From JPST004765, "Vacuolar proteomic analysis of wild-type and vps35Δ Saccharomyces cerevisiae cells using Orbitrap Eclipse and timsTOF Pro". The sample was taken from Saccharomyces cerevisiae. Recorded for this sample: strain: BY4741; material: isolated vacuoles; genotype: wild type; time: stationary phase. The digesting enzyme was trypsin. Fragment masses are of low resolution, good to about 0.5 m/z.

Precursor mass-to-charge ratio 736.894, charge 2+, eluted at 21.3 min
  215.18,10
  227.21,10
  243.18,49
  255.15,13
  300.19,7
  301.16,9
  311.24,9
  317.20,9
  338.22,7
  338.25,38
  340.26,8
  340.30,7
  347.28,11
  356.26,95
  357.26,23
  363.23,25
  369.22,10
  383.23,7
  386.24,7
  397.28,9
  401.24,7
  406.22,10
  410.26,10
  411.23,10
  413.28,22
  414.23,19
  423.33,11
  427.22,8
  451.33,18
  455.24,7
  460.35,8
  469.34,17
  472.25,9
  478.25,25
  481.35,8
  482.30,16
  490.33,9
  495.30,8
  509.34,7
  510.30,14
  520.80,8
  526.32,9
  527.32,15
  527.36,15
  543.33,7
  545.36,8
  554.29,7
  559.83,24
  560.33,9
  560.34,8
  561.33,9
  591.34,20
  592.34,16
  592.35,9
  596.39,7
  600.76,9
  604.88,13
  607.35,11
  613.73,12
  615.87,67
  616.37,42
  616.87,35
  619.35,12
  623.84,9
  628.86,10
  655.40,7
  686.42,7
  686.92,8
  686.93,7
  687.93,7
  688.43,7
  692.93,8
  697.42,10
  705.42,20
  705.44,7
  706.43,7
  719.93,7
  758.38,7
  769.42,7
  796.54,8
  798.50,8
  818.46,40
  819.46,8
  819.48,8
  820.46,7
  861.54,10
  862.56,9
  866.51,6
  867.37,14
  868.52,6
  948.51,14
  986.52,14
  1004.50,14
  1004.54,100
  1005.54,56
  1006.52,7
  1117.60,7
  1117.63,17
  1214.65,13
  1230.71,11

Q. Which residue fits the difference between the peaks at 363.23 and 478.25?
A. For a gap of 115.02, the match is aspartate (D), with residue mass 115.03.

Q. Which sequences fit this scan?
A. EILLGENLLDDTK
Match probability: 99%

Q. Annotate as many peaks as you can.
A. 1004.54: y9 | 356.26: b3 | 615.87: y11++ | 1005.54: y9 13C | 243.18: b2 | 818.46: y7 | 338.25: b3-H2O | 363.23: y3 | 478.25: y4 | 357.26: b3 13C | 591.34: y5 | 451.33: b4-H2O | 469.34: b4 | 1117.63: y10 | 986.52: y9-H2O | 1230.71: y11 | 215.18: a2 | 526.32: b5 | 819.46: y7 13C | 655.40: b6 | 509.34: b5-NH3 | 686.42: y6-H2O | 769.42: b7

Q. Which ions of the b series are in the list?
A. b2, b3, b4, b5, b6 and b7.